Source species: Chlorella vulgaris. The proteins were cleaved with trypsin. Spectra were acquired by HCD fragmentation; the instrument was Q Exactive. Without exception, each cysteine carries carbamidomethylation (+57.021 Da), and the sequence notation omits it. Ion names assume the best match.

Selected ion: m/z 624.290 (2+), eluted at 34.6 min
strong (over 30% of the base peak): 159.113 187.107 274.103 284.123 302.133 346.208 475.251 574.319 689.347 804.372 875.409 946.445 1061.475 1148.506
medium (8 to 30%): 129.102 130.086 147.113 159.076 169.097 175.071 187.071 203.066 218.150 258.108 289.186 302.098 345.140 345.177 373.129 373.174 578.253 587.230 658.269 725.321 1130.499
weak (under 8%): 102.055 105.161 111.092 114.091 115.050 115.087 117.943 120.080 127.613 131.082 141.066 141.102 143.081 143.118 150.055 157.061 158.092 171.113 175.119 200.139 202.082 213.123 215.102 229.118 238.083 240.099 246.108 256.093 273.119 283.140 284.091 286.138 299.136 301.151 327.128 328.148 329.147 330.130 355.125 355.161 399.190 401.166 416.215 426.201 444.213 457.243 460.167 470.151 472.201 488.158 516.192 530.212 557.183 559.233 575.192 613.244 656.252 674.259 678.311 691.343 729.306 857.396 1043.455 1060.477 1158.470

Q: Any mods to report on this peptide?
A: Yes, the following: deamidation on N3.

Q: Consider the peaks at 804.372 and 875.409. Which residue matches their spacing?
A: The peaks are 71.037 apart, matching alanine (A) with residue mass 71.037.

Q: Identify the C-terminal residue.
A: Lysine (K).

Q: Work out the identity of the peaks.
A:
mz,ion
102.055,imm(E)
115.087,internal-AA-CO
129.102,y1-H2O
130.086,y1-NH3
143.081,internal-AA
147.113,y1
159.076,internal-N[Deamidated]A-CO
159.113,a2
169.097,b2-H2O
175.071,internal-SN[Deamidated]-CO
187.071,internal-N[Deamidated]A
187.107,b2
200.139,y2-H2O
203.066,internal-SN[Deamidated]
215.102,internal-DV
218.150,y2
229.118,internal-VE
256.093,internal-SN[Deamidated]A-H2O
258.108,internal-N[Deamidated]AA
274.103,internal-SN[Deamidated]A
284.123,b3-H2O
286.138,internal-VEG
289.186,y3
302.098,internal-ADD
302.133,b3
329.147,internal-EGAA
330.130,internal-DDV
345.140,internal-SN[Deamidated]AA
345.177,y7^2
346.208,y4
355.161,b4-H2O
373.174,b4
401.166,internal-ADDV
416.215,a5
426.201,b5-H2O
444.213,b5
457.243,y5-H2O
475.251,y5
559.233,b6
574.319,y6
656.252,b7-H2O
674.259,b7
689.347,y7
804.372,y8
857.396,y9-H2O
875.409,y9
946.445,y10
1043.455,y11-H2O
1061.475,y11
1130.499,y12-H2O
1148.506,y12

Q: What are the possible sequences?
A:
1) VSN[Deamidated]AADDVEGAAK (prob. 0.99)

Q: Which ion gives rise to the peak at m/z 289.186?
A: m/z 289.186 corresponds to y3, i.e. the last 3 residues (AAK), charge 1+.

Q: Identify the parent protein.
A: Antifreeze protein (D9Q98_008220, A0A9D4TG85), residues 120 to 132 (other genes whose proteins hold it: 10).

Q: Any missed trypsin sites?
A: No, none.